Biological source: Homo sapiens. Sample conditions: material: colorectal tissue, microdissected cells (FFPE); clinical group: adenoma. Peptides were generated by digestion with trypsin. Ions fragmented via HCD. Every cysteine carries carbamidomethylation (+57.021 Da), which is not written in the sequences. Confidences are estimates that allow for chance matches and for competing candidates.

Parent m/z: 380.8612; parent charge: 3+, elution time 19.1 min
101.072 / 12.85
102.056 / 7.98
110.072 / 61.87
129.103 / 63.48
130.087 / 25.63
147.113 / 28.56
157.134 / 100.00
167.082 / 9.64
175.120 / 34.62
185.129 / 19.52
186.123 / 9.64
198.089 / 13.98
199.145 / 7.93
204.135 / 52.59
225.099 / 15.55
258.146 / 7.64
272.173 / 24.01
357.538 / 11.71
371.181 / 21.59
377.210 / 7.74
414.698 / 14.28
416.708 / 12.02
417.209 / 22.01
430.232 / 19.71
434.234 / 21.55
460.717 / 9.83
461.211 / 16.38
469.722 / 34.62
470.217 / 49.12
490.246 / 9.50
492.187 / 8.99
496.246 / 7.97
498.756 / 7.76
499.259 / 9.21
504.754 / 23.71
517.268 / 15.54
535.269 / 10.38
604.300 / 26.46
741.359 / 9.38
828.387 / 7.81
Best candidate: ALQSHSSPEGK
Certainty: very high
Runners-up: none
Modifications: none
Theoretical neutral mass: 1139.5571 Da
Precursor mass error: +4.1 ppm
Share of listed intensity explained: 71%
Backbone bonds with an ion: 9 of 10
Taxon: Homo sapiens
Stretches of unproven order: P8-E9
Annotated peaks:
101.072,Imm-Q
102.056,Imm-E
110.072,Imm-H
129.103,y1-18
130.087,y1-17
147.113,y1
157.134,a2
185.129,b2
186.123,y2-18
204.135,y2
225.099,int. SH
371.181,y7^2
414.698,y8^2
430.232,y4
469.722,y9-18^2
470.217,y9-17^2
499.259,y5-18
517.268,y5
535.269,y10^2
604.300,y6
741.359,y7
828.387,y8